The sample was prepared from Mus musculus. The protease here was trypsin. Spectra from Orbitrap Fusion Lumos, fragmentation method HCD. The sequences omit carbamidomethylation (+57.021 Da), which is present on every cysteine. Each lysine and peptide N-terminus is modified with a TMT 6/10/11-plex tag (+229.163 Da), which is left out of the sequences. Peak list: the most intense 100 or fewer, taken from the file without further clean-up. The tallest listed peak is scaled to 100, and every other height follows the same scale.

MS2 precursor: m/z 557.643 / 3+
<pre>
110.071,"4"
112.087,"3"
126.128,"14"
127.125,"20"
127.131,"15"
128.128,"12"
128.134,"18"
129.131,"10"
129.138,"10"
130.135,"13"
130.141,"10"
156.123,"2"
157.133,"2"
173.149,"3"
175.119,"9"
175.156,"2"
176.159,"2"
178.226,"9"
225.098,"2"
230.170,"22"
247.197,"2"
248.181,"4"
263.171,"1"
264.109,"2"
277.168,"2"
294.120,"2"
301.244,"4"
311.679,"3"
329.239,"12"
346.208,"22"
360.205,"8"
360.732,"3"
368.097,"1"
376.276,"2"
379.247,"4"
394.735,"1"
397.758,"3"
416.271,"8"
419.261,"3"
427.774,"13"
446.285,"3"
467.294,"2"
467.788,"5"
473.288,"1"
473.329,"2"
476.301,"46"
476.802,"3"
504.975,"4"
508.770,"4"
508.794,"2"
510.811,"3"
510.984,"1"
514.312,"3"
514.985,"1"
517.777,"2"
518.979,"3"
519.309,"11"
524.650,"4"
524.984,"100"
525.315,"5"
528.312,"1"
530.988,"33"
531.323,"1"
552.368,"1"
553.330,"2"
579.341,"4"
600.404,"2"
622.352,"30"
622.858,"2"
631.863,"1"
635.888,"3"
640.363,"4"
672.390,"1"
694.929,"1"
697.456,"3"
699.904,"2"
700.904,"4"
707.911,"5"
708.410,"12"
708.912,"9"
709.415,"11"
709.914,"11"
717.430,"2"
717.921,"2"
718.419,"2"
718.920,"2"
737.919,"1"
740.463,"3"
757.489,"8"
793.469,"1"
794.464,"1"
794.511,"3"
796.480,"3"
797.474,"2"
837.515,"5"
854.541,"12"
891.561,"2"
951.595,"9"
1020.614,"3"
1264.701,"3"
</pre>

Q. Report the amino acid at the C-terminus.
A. Arginine (R)

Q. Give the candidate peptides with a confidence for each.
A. VSHS[+79.9663]PPPKQR (near certain, 99%)

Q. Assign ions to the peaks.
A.
* 110.071 = immonium H
* 112.087 = immonium R-NH3
* 126.128 = reporter
* 127.125 = reporter
* 127.131 = reporter
* 128.128 = reporter
* 128.134 = reporter
* 129.131 = reporter
* 129.138 = reporter
* 130.135 = reporter
* 130.141 = reporter
* 175.119 = y(1)
* 225.098 = int SH
* 230.170 = tag ion
* 277.168 = b(3) 2+
* 301.244 = a(1)
* 311.679 = b(4)-H3PO4 2+
* 329.239 = b(1)
* 360.205 = b(5)-H3PO4 2+
* 379.247 = y(4) 2+
* 416.271 = b(2)
* 419.261 = y(5)-NH3 2+
* 427.774 = y(5) 2+
* 467.788 = y(6)-NH3 2+
* 476.301 = y(6) 2+
* 476.802 = y(6) 2+ 13C
* 510.811 = y(7)-H3PO4 2+
* 524.984 = prec-H3PO4 3+
* 525.315 = prec-H3PO4 3+ 13C
* 552.368 = int PPK
* 553.330 = b(3)
* 579.341 = y(8)-H3PO4 2+
* 622.352 = b(4)-H3PO4
* 635.888 = b(8)-H3PO4 2+
* 740.463 = y(4)-NH3
* 757.489 = y(4)
* 837.515 = y(5)-NH3
* 854.541 = y(5)
* 951.595 = y(6)
* 1020.614 = y(7)-H3PO4

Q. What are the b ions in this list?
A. b1, b2 and b3.

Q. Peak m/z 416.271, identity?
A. Peak m/z 416.271 -> b(2): the first 2 residues (VS), charge 1+.

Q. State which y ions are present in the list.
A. y1, y4, y5 and y6.

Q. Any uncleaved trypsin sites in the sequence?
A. No cut occurred after K8, so the count is 1.